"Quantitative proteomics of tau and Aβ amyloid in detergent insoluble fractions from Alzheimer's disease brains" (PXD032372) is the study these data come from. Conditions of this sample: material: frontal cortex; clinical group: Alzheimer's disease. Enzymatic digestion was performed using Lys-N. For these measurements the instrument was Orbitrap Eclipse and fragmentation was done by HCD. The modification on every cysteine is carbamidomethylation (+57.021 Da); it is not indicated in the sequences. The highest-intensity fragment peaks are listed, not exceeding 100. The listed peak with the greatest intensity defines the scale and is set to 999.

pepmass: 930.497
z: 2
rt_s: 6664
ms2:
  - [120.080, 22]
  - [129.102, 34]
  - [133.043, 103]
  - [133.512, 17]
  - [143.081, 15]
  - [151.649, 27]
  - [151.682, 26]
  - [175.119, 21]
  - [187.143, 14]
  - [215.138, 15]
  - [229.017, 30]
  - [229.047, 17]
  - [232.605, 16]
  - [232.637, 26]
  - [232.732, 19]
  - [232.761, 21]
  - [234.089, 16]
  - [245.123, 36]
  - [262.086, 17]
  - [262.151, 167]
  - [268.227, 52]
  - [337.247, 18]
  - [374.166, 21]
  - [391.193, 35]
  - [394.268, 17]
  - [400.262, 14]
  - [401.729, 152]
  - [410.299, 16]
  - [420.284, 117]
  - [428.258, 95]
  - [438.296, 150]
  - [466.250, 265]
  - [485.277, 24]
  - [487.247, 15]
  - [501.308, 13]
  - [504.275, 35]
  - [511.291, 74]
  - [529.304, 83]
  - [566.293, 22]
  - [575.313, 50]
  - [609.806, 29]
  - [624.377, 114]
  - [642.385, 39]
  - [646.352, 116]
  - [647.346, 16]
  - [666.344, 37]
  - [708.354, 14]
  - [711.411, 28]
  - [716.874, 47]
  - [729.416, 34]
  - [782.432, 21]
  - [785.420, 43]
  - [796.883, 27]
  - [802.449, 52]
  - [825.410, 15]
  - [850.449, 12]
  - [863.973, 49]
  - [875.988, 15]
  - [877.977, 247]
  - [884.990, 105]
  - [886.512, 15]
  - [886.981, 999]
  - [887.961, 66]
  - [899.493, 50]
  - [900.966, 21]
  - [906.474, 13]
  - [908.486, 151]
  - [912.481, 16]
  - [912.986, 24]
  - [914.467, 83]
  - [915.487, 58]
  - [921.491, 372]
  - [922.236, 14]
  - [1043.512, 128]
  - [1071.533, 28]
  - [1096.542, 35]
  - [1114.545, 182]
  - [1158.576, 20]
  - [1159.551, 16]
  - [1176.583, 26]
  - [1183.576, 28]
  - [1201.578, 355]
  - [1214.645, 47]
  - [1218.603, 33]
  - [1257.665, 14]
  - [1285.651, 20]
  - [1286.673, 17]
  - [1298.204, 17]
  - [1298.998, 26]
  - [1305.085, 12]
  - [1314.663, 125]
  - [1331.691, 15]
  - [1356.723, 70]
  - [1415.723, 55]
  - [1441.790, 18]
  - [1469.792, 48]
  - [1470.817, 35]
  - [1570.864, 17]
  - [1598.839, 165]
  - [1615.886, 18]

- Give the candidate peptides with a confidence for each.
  {"[Myristoyl]-GCTLSAEERAALERS": "very likely, 85%"}

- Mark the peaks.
  m/z 921.491: precursor-H2O²⁺
m/z 1201.578: y11-NH3
m/z 466.250: y8²⁺
m/z 877.977: b14²⁺
m/z 1114.545: y10-NH3
m/z 262.151: y2
m/z 1598.839: b13
m/z 401.729: y7²⁺
m/z 1043.512: y9-NH3
m/z 1314.663: y12-NH3
m/z 646.352: y6
m/z 624.377: b4-H2O
m/z 133.043: imm C(cam)
m/z 428.258: b2
m/z 914.467: y8-NH3
m/z 529.304: b3
m/z 511.291: b3-H2O
m/z 1356.723: b11
m/z 1415.723: y13-NH3
m/z 802.449: y7
m/z 268.227: b1
m/z 575.313: y5
m/z 1469.792: b12
m/z 716.874: y13²⁺
m/z 1214.645: b9
m/z 785.420: y7-NH3
m/z 642.385: b4
m/z 666.344: y12²⁺
m/z 245.123: y2-NH3
m/z 504.275: y4
m/z 391.193: y3
m/z 729.416: b5
m/z 1218.603: y11
m/z 609.806: y11²⁺
m/z 711.411: b5-H2O
m/z 796.883: y14²⁺
m/z 566.293: y10²⁺
m/z 374.166: y3-NH3
m/z 262.086: int(CT)
m/z 234.089: int(CT-CO)
m/z 1331.691: y12
m/z 215.138: int(TL)
m/z 143.081: int(AA)
m/z 487.247: y4-NH3
m/z 187.143: int(TL-CO)
m/z 400.262: a2
m/z 708.354: y13-NH3²⁺
m/z 501.308: a3

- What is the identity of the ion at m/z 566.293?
  Ion: y10²⁺. m/z: 566.293. Corresponds to the last 10 residues (AEERAALERS), charge 2+.

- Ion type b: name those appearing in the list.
  b1, b2, b3, b4, b5, b9, b11, b12, b13 and b14.

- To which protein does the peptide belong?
  Guanine nucleotide-binding protein G(o) subunit alpha (GNAO1, P09471), residues 2 to 16.

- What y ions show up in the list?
  y2, y3, y4, y5, y6, y7, y8, y10, y11, y12, y13 and y14.